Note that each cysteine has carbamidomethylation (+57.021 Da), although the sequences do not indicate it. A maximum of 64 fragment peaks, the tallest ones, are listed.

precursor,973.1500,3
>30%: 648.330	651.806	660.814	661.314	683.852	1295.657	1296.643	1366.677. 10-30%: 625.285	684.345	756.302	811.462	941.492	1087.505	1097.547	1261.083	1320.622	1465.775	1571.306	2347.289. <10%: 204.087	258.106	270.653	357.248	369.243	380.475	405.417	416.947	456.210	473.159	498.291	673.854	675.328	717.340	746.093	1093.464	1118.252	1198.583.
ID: IPSVTSGTTSSSNTMVAPTDGNPDNKPIK via the M+1 peak
Certainty: highly likely, 90%
Modifications: none; Molecular formula: C121H202N34O47S; Monoisotopic mass: 2915.4182 Da; Cleavages seen: 10 of 28; From protein: Protein furry homolog-like (FRYL, O94915); Neutral mass: 2916.428 Da (M+1 peak)
Annotation: y3+ = 357.248, y7+ = 811.462, y10+ = 1097.547, y11+ = 1198.583, y12+ = 1295.657, y12++ = 648.330, y13+ = 1366.677, y13++ = 683.852, y14+ = 1465.775, y21++ = 1087.505, b5+ = 498.291, b14+ = 1320.622, y13-NH3++ = 675.328

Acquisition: This sample is of Homo sapiens origin. Experimental condition: material: cultured cells; medium: RPMI 1640 with 10% fetal calf serum. The proteins underwent trypsin digestion. These are HCD spectra.